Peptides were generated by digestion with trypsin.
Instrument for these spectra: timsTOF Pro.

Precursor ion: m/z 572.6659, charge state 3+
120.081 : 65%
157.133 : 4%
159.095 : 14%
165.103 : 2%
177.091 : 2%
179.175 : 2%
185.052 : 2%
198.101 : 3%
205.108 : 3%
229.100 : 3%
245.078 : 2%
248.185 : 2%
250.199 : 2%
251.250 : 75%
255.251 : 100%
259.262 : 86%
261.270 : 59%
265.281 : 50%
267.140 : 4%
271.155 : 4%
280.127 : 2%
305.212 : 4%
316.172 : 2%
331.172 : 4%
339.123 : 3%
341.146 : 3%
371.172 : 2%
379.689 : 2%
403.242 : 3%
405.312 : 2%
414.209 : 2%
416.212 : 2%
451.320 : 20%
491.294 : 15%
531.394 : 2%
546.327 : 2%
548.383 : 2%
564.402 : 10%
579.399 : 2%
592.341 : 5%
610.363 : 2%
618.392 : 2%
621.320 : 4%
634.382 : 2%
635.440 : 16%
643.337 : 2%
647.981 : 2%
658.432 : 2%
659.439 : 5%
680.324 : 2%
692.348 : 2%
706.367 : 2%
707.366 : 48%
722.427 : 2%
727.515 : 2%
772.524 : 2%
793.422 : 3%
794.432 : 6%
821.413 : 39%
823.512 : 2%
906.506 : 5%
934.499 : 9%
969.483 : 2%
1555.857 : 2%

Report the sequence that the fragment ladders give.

From precursor m/z 572.6659 and charge 3+, the neutral mass comes to 1714.976 Da.

From the C-terminus, the y series, with water plus one proton (19.018) as its origin:
y1 451.320: +432.302 = K(+304.21)
y2 564.402: +113.082 = L/I
y3 635.440: +71.038 = A
Spacing between the final y ion and MH+: 1080.54 = an unresolved gap

Series: b; read from: N-terminus; start: a proton (1.007):
b1 491.294: +490.287 = W with the terminal +304.21
b2 592.341: +101.047 = T
b3 707.366: +115.025 = D
b4 821.413: +114.047 = N
b5 934.499: +113.086 = L/I

From b 934.499, y 635.440 and the neutral mass: 147.05 = F

Matched to [+304.2071]-WTDNIFAIK[+304.2071], 1714.990 Da calc. These steps cannot tell L from I.

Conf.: probable, 90%
Assigned peaks: 451.320 (y1) | 564.402 (y2) | 635.440 (y3) | 491.294 (b1) | 592.341 (b2) | 707.366 (b3) | 821.413 (b4) | 934.499 (b5) | 906.506 (a5) | 120.081 (imm(F)) | 305.212 (intact tag)